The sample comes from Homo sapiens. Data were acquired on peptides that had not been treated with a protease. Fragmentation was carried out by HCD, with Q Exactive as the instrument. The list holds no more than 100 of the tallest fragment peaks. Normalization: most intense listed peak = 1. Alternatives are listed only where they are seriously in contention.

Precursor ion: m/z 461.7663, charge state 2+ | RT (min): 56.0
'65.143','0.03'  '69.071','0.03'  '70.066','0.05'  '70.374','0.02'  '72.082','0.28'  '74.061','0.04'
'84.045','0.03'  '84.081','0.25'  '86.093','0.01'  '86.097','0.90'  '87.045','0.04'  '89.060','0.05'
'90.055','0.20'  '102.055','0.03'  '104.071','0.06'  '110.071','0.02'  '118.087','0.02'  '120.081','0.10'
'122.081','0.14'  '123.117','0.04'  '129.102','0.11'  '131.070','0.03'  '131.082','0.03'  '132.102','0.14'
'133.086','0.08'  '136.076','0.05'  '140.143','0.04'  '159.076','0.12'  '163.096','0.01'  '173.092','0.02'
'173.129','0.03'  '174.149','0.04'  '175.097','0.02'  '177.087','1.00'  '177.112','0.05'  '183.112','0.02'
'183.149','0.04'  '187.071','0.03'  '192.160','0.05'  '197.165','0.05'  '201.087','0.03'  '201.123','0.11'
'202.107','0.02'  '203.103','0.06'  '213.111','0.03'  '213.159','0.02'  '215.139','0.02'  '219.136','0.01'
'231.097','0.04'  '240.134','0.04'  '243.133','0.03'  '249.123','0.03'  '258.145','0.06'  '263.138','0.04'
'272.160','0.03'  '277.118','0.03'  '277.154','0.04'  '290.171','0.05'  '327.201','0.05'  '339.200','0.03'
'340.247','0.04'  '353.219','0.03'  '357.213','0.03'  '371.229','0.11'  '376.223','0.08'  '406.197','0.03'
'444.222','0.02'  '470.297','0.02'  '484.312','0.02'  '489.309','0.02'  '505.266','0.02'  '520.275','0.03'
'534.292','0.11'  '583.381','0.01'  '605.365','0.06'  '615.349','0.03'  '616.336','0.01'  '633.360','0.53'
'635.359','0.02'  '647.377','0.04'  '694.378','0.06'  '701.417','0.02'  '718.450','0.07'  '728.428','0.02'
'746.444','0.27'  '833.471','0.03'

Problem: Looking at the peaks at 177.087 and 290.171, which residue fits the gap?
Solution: With a residue mass of 113.084, leucine or isoleucine (L/I) matches the gap of 113.084.

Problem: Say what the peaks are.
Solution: 90.055 (y1 +A), 177.087 (y2 +S), 290.171 (y3 +I), 258.145 (b2 +KE), 371.229 (b3 +I), 534.292 (b4 +Y), 633.360 (b5 +V), 746.444 (b6 +I), 833.471 (b7 +S), 159.076 (y2-H2O), 272.160 (y3-H2O), 647.377 (y6-H2O), 240.134 (b2-H2O), 353.219 (b3-H2O), 615.349 (b5-H2O), 616.336 (b5-NH3), 728.428 (b6-H2O), 605.365 (a5), 718.450 (a6), 173.129 (internal IS-CO), 183.112 (internal IS-H2O), 201.123 (internal IS), 213.159 (internal VI), 215.139 (internal EI-CO), 243.133 (internal EI), 263.138 (internal YV), 277.154 (internal IY), 376.223 (internal IYV), 406.197 (internal EIY), 489.309 (internal IYVI), 505.266 (internal EIYV), 72.082 (imm(V)), 84.045 (imm(E-H2O)), 84.081 (imm(K-NH3)), 86.097 (imm(L/I)), 102.055 (imm(E)), 136.076 (imm(Y))

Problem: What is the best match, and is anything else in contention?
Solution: {"KEIYVISA": "99%"}

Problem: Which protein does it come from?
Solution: ATP synthase peripheral stalk subunit b, mitochondrial (ATP5PB, P24539), residues 90 to 97.